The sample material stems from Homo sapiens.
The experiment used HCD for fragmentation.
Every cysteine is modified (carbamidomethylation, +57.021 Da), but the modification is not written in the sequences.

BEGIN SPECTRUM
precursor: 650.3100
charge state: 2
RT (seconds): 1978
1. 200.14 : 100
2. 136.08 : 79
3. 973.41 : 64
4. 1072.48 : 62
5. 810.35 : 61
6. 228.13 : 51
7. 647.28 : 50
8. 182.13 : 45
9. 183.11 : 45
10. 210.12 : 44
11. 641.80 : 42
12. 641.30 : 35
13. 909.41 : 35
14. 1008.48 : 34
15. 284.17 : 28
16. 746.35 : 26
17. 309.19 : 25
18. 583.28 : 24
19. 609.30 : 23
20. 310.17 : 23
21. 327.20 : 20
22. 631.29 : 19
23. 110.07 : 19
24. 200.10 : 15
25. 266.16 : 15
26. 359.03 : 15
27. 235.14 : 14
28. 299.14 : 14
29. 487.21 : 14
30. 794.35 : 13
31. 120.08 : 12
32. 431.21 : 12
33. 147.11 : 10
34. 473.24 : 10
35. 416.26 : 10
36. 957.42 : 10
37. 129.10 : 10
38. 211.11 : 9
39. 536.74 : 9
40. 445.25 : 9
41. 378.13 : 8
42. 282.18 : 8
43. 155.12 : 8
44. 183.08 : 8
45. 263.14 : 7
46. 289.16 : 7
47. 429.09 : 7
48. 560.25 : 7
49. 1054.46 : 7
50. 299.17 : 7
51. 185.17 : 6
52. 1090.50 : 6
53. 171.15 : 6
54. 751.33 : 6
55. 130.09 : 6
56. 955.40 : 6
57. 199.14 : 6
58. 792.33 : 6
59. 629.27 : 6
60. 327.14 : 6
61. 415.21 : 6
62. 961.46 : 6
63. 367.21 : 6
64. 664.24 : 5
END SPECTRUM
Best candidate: QVVYYSEM(ox)HK (prob. 0.99)
Modifications: oxidation on M8
Theoretical neutral mass: 1298.5965 Da
Neutral mass: 1298.605 Da
Order not shown by the fragments: Q1-V2
Identified fragments:
immonium H: 110.07
y(1)-H2O: 129.10
y(1)-NH3: 130.09
immonium Y: 136.08
y(1): 147.11
VV-CO internal: 171.15
VV internal: 199.14
a(2): 200.14
b(2)-H2O: 210.12
b(2)-NH3: 211.11
b(2): 228.13
VY-CO internal: 235.14
VY internal: 263.14
y(2)-H2O: 266.16
y(2): 284.17
YY-CO internal: 299.14
b(3)-H2O: 309.19
b(3)-NH3: 310.17
YY internal: 327.14
b(3): 327.20
y(3)-CH4SO: 367.21
y(3): 431.21
b(4)-NH3: 473.24
y(7)^2+: 487.21
y(8)^2+: 536.74
y(4): 560.25
y(5)-CH4SO: 583.28
y(5)-H2O: 629.27
precursor-H2O^2+: 641.30
precursor-H2O^2+ 13C: 641.80
y(5): 647.28
y(6)-CH4SO: 746.35
y(6)-H2O: 792.33
y(6): 810.35
y(7)-CH4SO: 909.41
y(7)-H2O: 955.40
y(7): 973.41
y(8)-CH4SO: 1008.48
y(8)-H2O: 1054.46
y(8): 1072.48